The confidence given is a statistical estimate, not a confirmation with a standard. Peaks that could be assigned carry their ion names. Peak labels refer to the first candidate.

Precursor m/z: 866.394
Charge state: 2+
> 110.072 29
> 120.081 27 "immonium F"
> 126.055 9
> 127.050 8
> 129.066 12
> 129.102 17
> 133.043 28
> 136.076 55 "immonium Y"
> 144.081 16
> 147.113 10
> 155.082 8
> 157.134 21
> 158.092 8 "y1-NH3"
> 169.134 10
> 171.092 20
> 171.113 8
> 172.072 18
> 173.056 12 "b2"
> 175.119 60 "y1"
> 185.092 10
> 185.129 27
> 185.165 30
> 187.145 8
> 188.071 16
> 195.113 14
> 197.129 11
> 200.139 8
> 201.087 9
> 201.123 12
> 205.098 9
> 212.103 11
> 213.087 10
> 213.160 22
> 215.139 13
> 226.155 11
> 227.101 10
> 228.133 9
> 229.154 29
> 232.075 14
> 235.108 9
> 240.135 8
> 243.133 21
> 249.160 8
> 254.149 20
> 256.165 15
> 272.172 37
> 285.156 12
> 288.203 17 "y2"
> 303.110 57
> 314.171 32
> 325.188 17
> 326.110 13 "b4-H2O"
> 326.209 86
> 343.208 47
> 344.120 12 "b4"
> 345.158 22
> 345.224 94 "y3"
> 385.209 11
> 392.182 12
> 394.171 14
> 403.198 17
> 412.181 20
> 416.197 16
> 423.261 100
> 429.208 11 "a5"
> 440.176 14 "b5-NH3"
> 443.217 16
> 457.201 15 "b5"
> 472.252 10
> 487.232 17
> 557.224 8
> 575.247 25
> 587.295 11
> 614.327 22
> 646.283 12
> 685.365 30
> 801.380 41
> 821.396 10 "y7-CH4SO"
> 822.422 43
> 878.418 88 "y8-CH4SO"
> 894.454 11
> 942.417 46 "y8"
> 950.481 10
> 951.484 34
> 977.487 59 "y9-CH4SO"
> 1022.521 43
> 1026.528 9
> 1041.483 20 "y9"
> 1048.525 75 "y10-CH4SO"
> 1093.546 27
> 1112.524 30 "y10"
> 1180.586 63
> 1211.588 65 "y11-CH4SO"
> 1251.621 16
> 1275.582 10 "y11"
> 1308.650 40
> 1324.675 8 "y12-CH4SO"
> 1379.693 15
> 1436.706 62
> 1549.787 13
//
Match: GDGNLYAVGFM[+15.9949]MDGIR
Chance of being right: 60%
Competing matches: GDGNLYAVGFMM[+15.9949]DGIR (35%)
The peaks do not settle the modification site.
Precursor neutral mass: 1730.773 Da

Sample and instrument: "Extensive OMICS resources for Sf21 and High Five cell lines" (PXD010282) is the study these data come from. Species listed for the study: Spodoptera frugiperda and Trichoplusia ni. Recorded for this sample: strain: Sf21; material: cells; extract: tryptic peptides, high pH reversed-phase prefractionated; method: MaxQuant Andromeda peak list, HCD FTMS. Enzyme used for proteolysis: trypsin. Charge deconvolution was applied to those fragments whose charge was readable.